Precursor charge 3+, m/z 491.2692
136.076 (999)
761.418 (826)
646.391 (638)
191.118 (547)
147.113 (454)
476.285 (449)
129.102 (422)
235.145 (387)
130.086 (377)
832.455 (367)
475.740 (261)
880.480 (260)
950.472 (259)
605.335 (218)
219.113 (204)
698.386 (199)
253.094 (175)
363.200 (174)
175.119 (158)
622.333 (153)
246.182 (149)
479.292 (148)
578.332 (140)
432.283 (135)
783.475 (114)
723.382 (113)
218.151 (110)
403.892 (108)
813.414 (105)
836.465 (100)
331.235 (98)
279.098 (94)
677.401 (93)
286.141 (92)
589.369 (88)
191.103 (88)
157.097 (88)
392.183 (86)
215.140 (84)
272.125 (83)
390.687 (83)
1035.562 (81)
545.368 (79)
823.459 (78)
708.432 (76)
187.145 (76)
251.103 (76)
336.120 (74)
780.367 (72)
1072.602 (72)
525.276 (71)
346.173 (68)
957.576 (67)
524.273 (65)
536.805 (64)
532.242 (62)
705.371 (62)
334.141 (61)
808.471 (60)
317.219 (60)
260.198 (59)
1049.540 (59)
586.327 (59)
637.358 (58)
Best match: YVHDLREELGIK
Estimated confidence: confident, 99%
Other contenders: n/a
PTMs: none
Molecular formula: C66H106N18O20
Calculated mass: 1470.7831 Da
Error: +1.8 ppm
Share of listed intensity explained: 30%
Protein: Putative alkyl hydroperoxide reductase F subunit (trxB, D5RDF1)
Residues: 306-317
Observed mass: 1470.786 Da
Order taken from the database: Y1-V2, L5-L9
Peak identities:
129.102 y1-H2O
130.086 y1-NH3
136.076 imm. Y
147.113 y1
235.145 a2
260.198 y2
317.219 y3
403.892 y10³⁺
479.292 y8²⁺
536.805 y9²⁺
605.335 y10²⁺
957.576 y8
1072.602 y9
Probably mixed in: FADGILSTR, 2+, precursor 490.26. Ions: y1 175.119, b2 219.113, b3 334.141, y3 363.200, y4 476.285, y5 589.369, y6 646.391, y7 761.418, y8 832.455

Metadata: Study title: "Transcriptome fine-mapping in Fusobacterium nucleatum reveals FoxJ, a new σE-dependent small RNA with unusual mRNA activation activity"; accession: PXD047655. Organism(s): Fusobacterium nucleatum subsp. nucleatum ATCC 23726. Sample details: strain: ATCC 23726; material: cells; genome: NZ_CP028109.1. Enzyme: trypsin. The spectra come from Orbitrap Fusion, and fragmentation was by HCD.